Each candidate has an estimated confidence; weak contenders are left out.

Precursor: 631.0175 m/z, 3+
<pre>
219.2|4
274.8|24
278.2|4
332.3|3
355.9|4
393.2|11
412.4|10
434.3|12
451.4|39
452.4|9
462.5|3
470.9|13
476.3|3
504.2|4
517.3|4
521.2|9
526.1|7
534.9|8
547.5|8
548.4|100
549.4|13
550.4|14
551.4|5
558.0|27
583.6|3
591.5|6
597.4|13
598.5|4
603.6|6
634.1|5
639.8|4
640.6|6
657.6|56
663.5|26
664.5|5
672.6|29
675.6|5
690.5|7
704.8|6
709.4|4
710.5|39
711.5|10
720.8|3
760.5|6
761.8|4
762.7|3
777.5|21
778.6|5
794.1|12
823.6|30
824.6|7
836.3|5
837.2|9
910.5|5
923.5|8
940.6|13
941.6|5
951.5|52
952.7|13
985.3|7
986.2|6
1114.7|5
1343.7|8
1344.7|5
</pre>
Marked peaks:
451.4	y(1) +K[+304.2054]
548.4	y(2) +P
274.8	y(2)++
663.5	y(3) +D
332.3	y(3)++
777.5	y(4) +N
940.6	y(5) +Y
470.9	y(5)++
534.9	y(6)++ +Q
591.5	y(7)++ +L
434.3	b(1) +[+304.2054]-E
597.4	b(2) +Y
710.5	b(3) +L
823.6	b(4) +L
412.4	b(4)++
951.5	b(5) +Q
476.3	b(5)++
1114.7	b(6) +Y
558.0	b(6)++
1343.7	b(8) +ND
672.6	b(8)++
760.5	y(4)-NH3
452.4	y(1) M+1
549.4	y(2) M+1
598.5	b(2) M+1
664.5	y(3) M+1
711.5	b(3) M+1
778.6	y(4) M+1
824.6	b(4) M+1
941.6	y(5) M+1
952.7	b(5) M+1
1344.7	b(8) M+1
Best hit: [+304.2054]-EYLLQYNDPK[+304.2054] [99%]
PTMs: an iTRAQ 8-plex tag on the N-terminus and an iTRAQ 8-plex tag on K10 | Chemical formula: C73[13C]14H135N19[15N]2O25 | Share of listed intensity explained: 70% | Bond coverage: 9 of 9 | Order not fixed by the main ion series: none

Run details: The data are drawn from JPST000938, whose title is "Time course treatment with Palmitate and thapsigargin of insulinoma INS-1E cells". Origin (species): Rattus rattus. Conditions of this sample: material: INS-1E insulinoma cells; strain: INS-1E. The protease used was trypsin. Fragmentation was carried out by CID, with LTQ Orbitrap Velos as the instrument. The fragment scans are low resolution (about ±0.5 m/z).